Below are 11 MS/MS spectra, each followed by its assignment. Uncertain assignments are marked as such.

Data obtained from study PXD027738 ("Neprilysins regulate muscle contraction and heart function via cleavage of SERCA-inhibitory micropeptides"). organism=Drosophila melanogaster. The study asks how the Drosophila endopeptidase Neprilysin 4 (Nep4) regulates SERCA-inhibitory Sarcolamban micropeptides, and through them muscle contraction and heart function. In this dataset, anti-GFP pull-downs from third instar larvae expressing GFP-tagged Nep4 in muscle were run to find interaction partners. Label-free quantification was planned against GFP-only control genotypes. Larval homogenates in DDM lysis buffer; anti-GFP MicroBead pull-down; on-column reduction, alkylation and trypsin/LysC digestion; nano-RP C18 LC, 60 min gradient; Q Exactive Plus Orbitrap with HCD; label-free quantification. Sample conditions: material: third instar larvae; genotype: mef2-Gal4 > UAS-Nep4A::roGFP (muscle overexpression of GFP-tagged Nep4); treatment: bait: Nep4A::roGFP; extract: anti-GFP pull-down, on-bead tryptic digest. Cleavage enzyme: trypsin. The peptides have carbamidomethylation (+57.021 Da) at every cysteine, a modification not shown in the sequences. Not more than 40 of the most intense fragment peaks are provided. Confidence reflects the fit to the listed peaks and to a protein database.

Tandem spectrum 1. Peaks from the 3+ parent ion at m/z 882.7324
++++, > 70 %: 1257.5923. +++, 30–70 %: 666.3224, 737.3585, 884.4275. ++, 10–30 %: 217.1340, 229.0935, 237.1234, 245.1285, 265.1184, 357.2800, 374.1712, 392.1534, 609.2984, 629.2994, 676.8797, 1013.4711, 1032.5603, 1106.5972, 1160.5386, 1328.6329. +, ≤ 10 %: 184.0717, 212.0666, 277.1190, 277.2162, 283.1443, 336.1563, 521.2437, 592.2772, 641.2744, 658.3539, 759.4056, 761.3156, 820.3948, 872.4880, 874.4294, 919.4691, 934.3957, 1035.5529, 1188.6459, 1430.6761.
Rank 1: NNYDGTLSSYTTAPFEFAGPYSSR isolated at M+1 [fairly high, 90%]
Peak annotations:
* 1257.59 = y11
* 666.32 = y6
* 884.43 = y8
* 737.36 = y7
* 374.17 = int. PFE
* 217.13 = int. PF-CO
* 229.09 = b2
* 609.30 = y5
* 1013.47 = y9
* 237.12 = int. YT-CO
* 629.30 = y11^2
* 245.13 = int. PF
* 1160.54 = y10
* 265.12 = int. YT
* 392.15 = b3
* 1328.63 = y12
* 212.07 = b2-NH3
* 277.12 = int. FE
* 592.28 = y5-NH3
* 934.40 = b9-H2O
* 521.24 = int. PFEF
* 761.32 = b7-NH3

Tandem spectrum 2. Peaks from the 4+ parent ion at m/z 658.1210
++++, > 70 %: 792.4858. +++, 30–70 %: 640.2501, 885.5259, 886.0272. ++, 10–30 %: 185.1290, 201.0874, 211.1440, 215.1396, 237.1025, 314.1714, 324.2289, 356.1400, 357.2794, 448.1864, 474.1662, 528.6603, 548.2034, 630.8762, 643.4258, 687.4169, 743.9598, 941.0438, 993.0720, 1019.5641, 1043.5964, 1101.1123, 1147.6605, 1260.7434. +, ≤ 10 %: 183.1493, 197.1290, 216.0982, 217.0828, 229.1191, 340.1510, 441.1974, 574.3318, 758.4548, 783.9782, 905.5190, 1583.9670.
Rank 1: IAELDTSQWPLLLKNFDKLNIR isolated at M+2 [high, 99%]
Peak annotations:
* 792.49 = y13^2
* 886.03 = y14^2+i
* 885.53 = y14^2
* 185.13 = b2
* 1019.56 = y8
* 993.07 = y16^2
* 314.17 = b3
* 643.43 = y5
* 1147.66 = y9
* 687.42 = y11^2
* 324.23 = int. PLL
* 201.09 = int. AE
* 743.96 = y12^2
* 1101.11 = y18^2
* 528.66 = y13^3
* 1260.74 = y10
* 211.14 = int. PL
* 1043.60 = y17^2
* 941.04 = y15-NH3^2
* 630.88 = y10^2
* 183.15 = int. PL-CO
* 1583.97 = y13
* 574.33 = y9^2
* 905.52 = y7
* 758.45 = y6
* 216.10 = int. SQ
* 783.98 = y13-NH3^2
* 217.08 = int. DT
* 229.12 = int. LD

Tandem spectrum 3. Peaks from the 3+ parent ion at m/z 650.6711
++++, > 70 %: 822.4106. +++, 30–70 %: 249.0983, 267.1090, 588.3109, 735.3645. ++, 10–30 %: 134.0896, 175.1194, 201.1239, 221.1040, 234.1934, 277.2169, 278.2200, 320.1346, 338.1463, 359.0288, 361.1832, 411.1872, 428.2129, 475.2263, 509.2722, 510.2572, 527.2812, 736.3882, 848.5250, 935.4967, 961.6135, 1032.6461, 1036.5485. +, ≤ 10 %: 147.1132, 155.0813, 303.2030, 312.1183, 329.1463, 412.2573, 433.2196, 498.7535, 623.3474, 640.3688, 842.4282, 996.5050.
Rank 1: QAEVVLSDATLSFINGER isolated at M+1 [high, 99%]
Peak annotations:
* 822.41 = y7
* 588.31 = y5
* 475.23 = y4
* 935.50 = y8
* 411.19 = b4-NH3
* 527.28 = b5
* 201.12 = int. LS
* 175.12 = y1
* 1036.55 = y9
* 510.26 = b5-NH3
* 509.27 = b5-H2O
* 428.21 = b4
* 361.18 = y3
* 842.43 = b8
* 996.51 = b10-H2O
* 640.37 = b6
* 329.15 = b3
* 312.12 = b3-NH3
* 623.35 = b6-NH3

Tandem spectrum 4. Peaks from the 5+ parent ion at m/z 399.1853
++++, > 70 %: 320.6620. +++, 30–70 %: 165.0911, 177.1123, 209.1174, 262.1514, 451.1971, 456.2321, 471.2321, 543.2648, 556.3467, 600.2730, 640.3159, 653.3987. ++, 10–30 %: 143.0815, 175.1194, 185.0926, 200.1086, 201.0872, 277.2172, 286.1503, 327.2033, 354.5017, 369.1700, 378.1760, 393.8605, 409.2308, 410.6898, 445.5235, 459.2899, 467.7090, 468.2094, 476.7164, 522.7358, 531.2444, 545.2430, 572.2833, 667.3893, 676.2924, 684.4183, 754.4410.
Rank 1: REANEHTNHFDPSGHSR isolated at M+1 [high, 99%]
Peak annotations:
* 320.66 = y6^2
* 543.26 = y5
* 262.15 = y2
* 640.32 = y6
* 451.20 = b11^3
* 456.23 = y4
* 471.23 = b4
* 600.27 = b5
* 476.72 = b8^2
* 200.11 = y3^2
* 572.28 = a5
* 378.18 = y7^2
* 369.17 = b6^2
* 175.12 = y1
* 468.21 = b8-H2O^2+i
* 676.29 = b11^2
* 545.24 = b9^2
* 286.15 = b2
* 410.69 = b7-H2O^2
* 467.71 = b8-H2O^2
* 185.09 = int. PS
* 201.09 = int. EA

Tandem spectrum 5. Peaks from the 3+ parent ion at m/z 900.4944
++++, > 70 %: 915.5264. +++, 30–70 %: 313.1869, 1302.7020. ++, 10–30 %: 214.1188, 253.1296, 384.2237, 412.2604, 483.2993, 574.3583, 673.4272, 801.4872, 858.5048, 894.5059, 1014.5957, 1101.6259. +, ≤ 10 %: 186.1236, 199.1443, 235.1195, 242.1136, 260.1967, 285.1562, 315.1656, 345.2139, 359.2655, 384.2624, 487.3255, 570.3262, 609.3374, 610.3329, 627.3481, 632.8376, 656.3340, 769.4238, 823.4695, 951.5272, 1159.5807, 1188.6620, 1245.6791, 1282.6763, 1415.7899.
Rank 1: VVNVASGPVAGPSFIGGSSVGGGAVSQVIK isolated at M+2 [high, 99%]
Peak annotations:
* 915.53 = y10
* 1302.70 = y15
* 313.19 = b3
* 858.50 = y9
* 574.36 = y5
* 1014.60 = y11
* 894.51 = b10
* 412.26 = b4
* 483.30 = b5
* 1101.63 = y12
* 384.22 = int. VNVA
* 801.49 = y8
* 214.12 = int. VN
* 673.43 = y6
* 823.47 = b9
* 1245.68 = y14
* 951.53 = b11
* 570.33 = b6
* 242.11 = int. SGP
* 285.16 = int. NVA
* 384.26 = a4
* 260.20 = y2
* 1282.68 = b14
* 627.35 = b7
* 1415.79 = y16
* 199.14 = b2
* 487.33 = y4
* 1188.66 = y13
* 359.27 = y3
* 609.34 = b7-H2O
* 315.17 = int. VSQ
* 186.12 = int. VN-CO

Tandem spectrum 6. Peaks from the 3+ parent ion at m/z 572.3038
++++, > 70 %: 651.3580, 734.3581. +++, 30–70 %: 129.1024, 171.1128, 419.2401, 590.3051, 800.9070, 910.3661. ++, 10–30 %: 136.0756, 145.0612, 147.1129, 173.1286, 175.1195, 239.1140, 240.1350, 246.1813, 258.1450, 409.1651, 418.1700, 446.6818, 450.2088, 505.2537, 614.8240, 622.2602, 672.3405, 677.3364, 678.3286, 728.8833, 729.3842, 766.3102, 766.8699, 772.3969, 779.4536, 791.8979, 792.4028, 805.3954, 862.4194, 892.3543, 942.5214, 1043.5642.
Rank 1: IGSLDNATYKPGGGHVK isolated at M+1 [high, 99%]
Peak annotations:
* 651.36 = y7
* 129.10 = y1-H2O
* 800.91 = y16^2
* 171.11 = b2
* 672.34 = y13^2
* 1043.56 = y10
* 147.11 = y1
* 145.06 = int. GS
* 779.45 = y8
* 792.40 = y16-NH3^2
* 240.14 = b3-H2O
* 614.82 = y12^2
* 136.08 = imm Y
* 258.15 = b3
* 729.38 = y14^2+i
* 942.52 = y9
* 791.90 = y16-H2O^2
* 246.18 = y2
* 505.25 = int. PGGGHV
* 728.88 = y14^2

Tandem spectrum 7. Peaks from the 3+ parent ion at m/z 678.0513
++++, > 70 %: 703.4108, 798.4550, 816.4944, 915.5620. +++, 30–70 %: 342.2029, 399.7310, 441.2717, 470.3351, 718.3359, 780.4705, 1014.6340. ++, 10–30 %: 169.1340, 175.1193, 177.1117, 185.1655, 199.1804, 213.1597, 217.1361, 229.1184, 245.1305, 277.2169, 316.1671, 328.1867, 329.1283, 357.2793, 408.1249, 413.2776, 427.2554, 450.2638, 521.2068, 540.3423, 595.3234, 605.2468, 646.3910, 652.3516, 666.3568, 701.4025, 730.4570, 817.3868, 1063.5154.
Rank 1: IIKEFVLENFPACPLLK isolated at M+1 [medium, 75%]
Peak annotations:
* 798.46 = y7
* 342.20 = int. VLE
* 399.73 = y7^2
* 470.34 = y4
* 199.18 = a2
* 701.40 = y6
* 169.13 = b3-H2O^2
* 316.17 = int. FPA
* 730.46 = b6
* 652.35 = int. PACPLL
* 329.13 = int. PAC

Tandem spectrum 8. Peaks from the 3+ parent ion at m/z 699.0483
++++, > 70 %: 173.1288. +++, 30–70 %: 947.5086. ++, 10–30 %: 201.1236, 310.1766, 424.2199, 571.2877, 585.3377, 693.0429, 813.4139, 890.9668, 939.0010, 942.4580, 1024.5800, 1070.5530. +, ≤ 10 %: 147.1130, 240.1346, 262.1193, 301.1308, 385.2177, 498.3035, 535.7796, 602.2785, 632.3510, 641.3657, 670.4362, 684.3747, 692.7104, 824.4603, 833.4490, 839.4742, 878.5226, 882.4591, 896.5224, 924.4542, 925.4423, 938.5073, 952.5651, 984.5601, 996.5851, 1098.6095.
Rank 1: SIIDRIPTQKEELFNYK isolated at M+1 [high, 99%]
Peak annotations:
* 173.13 = a2
* 947.51 = y15^2
* 942.46 = y7
* 201.12 = b2
* 585.34 = b5
* 310.18 = y2
* 813.41 = y6
* 1024.58 = b9
* 939.00 = y15-NH3^2
* 890.97 = y14^2
* 571.29 = y4
* 1070.55 = y8
* 424.22 = y3
* 693.04 = prec-NH3^3
* 684.37 = y5
* 147.11 = y1
* 896.52 = b8
* 938.51 = y15-H2O^2
* 632.35 = b11-H2O^2
* 535.78 = y8^2
* 498.30 = int. IIDR
* 641.37 = b11^2
* 692.71 = prec-H2O^3
* 833.45 = y13^2
* 924.45 = y7-H2O
* 385.22 = int. IDR
* 882.46 = y14-NH3^2
* 996.59 = a9
* 262.12 = int. FN

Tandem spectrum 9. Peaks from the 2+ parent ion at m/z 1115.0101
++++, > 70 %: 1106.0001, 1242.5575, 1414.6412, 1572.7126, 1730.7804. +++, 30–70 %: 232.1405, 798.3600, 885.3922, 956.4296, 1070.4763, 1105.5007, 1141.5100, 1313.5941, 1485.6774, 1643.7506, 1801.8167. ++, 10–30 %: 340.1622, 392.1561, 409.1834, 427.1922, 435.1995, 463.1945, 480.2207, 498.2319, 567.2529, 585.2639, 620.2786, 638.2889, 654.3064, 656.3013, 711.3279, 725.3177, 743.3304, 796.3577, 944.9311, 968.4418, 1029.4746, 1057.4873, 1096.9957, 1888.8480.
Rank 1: GGGPASASASATATANASSGGGGGGHGR isolated at M+1 [high, 99%]
Peak annotations:
* 1572.71 = y19
* 1106.00 = prec-NH3^2
* 1414.64 = y17
* 1730.78 = y21
* 1242.56 = y15
* 1313.59 = y16
* 1141.51 = y14
* 1105.50 = prec-H2O^2
* 1485.68 = y18
* 1070.48 = y13
* 885.39 = y11
* 1643.75 = y20
* 798.36 = y10
* 1801.82 = y22
* 232.14 = y2
* 956.43 = y12
* 480.22 = b7-H2O
* 711.33 = y9
* 409.18 = b6-H2O
* 638.29 = b9-H2O
* 498.23 = b7
* 1888.85 = y23
* 340.16 = b5
* 567.25 = b8-H2O
* 944.93 = y23^2
* 656.30 = b9
* 427.19 = b6
* 1057.49 = y26^2
* 796.36 = b11-H2O
* 654.31 = y8
* 968.44 = b13-H2O
* 743.33 = b10
* 585.26 = b8
* 725.32 = b10-H2O

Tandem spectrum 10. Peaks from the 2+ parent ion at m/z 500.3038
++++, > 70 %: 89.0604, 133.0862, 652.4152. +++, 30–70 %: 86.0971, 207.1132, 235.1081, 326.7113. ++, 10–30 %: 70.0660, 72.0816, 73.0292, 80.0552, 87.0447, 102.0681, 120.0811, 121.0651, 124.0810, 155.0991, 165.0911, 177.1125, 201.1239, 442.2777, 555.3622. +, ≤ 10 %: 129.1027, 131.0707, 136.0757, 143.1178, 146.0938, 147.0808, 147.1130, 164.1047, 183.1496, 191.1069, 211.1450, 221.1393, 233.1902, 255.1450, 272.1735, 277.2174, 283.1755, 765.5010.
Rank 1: SFLPLGIPR [high, 99%]
Peak annotations:
* 652.42 = y6
* 86.10 = imm L/I
* 235.11 = b2
* 207.11 = a2
* 326.71 = y6^2
* 442.28 = y4
* 70.07 = imm P
* 555.36 = y5
* 120.08 = imm F
* 765.50 = y7
* 272.17 = y2
* 255.15 = y2-NH3

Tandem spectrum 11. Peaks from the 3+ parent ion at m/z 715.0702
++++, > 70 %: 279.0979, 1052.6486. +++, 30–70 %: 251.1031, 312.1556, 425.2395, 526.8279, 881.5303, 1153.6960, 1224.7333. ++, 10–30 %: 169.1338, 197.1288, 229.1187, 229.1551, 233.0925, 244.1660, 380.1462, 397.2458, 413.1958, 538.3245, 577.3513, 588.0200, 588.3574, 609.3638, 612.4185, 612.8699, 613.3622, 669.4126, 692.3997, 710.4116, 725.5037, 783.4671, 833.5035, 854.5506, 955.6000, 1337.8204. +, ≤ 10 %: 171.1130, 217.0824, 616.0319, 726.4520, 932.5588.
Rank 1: YDTPVDIIATPTEIIRVPK isolated at M+2 [high, 99%]
Peak annotations:
* 1052.65 = y9
* 279.10 = b2
* 312.16 = int. PVD
* 1224.73 = y11
* 526.83 = y9^2
* 251.10 = a2
* 425.24 = int. PVDI
* 881.53 = y16^2
* 1153.70 = y10
* 783.47 = y14^2
* 169.13 = int. PV-CO
* 1337.82 = y12
* 244.17 = y2
* 669.41 = y12^2
* 725.50 = y6
* 612.87 = y11^2
* 612.42 = y5
* 197.13 = int. PV
* 854.55 = y7
* 380.15 = b3
* 588.36 = y16^3+i
* 538.32 = int. PVDII
* 577.35 = y10^2
* 955.60 = y8
* 609.36 = int. PVDIIA
* 229.12 = int. DI
* 588.02 = y16^3
* 217.08 = int. DT